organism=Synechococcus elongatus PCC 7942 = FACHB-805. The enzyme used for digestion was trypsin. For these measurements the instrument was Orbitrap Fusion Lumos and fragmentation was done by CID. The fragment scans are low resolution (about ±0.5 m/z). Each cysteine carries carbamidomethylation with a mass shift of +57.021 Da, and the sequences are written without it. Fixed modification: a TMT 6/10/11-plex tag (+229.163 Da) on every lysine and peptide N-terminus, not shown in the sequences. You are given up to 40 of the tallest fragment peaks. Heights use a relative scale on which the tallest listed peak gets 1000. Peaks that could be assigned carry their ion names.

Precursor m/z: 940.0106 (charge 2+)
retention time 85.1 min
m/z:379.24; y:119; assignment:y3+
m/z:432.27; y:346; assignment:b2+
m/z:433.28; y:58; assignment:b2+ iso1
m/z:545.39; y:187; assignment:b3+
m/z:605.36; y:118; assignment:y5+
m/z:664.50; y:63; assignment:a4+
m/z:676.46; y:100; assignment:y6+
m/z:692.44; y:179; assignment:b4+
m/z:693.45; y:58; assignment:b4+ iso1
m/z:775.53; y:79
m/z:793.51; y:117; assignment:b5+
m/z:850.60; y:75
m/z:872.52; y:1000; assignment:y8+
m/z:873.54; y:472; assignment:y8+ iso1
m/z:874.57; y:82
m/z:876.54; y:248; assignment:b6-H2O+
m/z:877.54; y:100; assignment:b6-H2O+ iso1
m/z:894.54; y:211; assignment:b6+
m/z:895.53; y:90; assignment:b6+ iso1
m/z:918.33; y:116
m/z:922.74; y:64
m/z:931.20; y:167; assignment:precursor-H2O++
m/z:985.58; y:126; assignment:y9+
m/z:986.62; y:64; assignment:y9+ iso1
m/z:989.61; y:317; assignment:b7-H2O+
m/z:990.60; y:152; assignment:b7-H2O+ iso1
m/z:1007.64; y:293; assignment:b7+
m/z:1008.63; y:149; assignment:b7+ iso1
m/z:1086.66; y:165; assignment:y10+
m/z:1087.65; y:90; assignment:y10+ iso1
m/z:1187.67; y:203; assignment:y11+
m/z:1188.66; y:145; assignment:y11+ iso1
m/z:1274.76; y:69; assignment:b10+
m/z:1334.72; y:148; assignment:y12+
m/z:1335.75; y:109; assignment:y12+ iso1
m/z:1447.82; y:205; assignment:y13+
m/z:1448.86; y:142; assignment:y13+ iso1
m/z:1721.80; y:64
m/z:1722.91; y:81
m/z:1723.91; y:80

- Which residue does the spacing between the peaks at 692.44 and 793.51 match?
  A residue mass of 101.05, that of threonine (T), matches the observed gap of 101.07.

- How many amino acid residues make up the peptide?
  15 amino acid residues.

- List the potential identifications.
  SDLFTTIPVAPEGFR, very strong